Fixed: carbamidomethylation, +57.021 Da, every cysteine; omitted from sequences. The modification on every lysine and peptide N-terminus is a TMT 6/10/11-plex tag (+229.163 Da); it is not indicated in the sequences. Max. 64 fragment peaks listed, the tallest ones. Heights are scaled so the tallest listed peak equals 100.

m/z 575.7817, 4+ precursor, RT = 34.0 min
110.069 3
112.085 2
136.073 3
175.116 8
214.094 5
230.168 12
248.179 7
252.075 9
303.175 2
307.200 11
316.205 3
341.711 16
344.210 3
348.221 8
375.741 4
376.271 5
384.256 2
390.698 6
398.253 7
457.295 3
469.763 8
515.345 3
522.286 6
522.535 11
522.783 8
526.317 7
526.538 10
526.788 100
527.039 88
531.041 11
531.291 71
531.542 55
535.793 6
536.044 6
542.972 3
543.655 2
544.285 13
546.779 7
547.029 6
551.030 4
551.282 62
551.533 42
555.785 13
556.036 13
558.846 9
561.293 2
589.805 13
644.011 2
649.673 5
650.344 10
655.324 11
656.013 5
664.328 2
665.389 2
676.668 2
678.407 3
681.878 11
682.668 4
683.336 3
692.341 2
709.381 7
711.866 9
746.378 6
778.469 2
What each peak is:
* 551.282 = precursor-H3PO4 4+
* 551.533 = precursor-H3PO4 4+ M+1
* 341.711 = b_4-H3PO4 2+
* 589.805 = y_8-H3PO4 2+
* 230.168 = tag ion
* 655.324 = y_9-H3PO4 2+
* 307.200 = b_3 2+
* 711.866 = y_10-H3PO4 2+
* 175.116 = y_1
* 469.763 = y_5 2+
* 348.221 = y_3 2+
* 398.253 = b_5-H3PO4 2+
* 390.698 = b_4 2+
* 344.210 = b_1
* 136.073 = Imm-Y
* 457.295 = b_2
* 515.345 = y_2-NH3
* 678.407 = y_3-NH3
* 561.293 = y_7-H3PO4 2+
* 112.085 = Imm-R-NH3
Putative IDs:
  NIRS[+79.9663]LMGNS[+79.9663]NEYKR (prob. 0.99)
Elemental formula: C85[13C]8H158N26[15N]2O33P2S
Monoisotopic mass: 2299.0951 Da
Share of listed intensity explained: 30%
Backbone bonds with an ion: 7 of 13
Residues the ladder does not order: L5-S9, N10-E11, Y12-K13

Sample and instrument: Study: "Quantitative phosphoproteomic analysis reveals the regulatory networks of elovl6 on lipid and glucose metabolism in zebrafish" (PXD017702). The analysed material came from Danio rerio. Recorded for this sample: material: liver; extract: IMAC phosphopeptide enrichment; tmt mix: wild type and elovl6 knockout livers. Protease: trypsin. The instrument was Q Exactive Plus, and the fragmentation method was HCD.